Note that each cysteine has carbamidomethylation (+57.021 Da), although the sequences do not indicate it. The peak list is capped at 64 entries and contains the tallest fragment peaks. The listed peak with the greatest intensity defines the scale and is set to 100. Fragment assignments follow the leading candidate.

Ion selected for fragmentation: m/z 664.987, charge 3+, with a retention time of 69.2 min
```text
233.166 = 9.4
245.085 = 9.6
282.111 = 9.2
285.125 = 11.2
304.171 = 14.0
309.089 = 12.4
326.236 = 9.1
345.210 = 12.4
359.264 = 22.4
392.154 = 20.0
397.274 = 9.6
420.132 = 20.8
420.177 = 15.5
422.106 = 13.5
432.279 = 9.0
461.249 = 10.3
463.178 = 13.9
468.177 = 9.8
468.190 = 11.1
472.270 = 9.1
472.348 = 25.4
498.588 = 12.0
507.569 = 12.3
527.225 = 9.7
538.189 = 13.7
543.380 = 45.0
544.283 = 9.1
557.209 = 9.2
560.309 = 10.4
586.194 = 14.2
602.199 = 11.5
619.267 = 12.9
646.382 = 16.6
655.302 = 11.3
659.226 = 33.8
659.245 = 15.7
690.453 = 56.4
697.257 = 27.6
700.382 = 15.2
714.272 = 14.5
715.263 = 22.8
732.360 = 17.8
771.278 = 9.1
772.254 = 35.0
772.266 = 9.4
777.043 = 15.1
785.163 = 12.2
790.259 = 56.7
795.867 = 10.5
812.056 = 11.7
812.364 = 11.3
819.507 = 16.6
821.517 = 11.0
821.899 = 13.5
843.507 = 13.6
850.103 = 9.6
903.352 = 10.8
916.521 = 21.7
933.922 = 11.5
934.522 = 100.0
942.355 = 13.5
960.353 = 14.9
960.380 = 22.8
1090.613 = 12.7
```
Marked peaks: 359.264 y3, 1090.613 y10, 602.199 b7, 659.226 b8, 790.259 b9, 903.352 b10, 960.380 b11, 772.254 b9-H2O, 942.355 b11-H2O
Assignment: AGDADGDGMLGLDEFAVLVK (good)
Formula: C86H137N21O31S
Intensity explained: 20%
Stretches of unproven order: A1-D7, L12-V17, L18-K20

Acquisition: The proteins were cleaved with trypsin. MS/MS acquired on timsTOF Pro.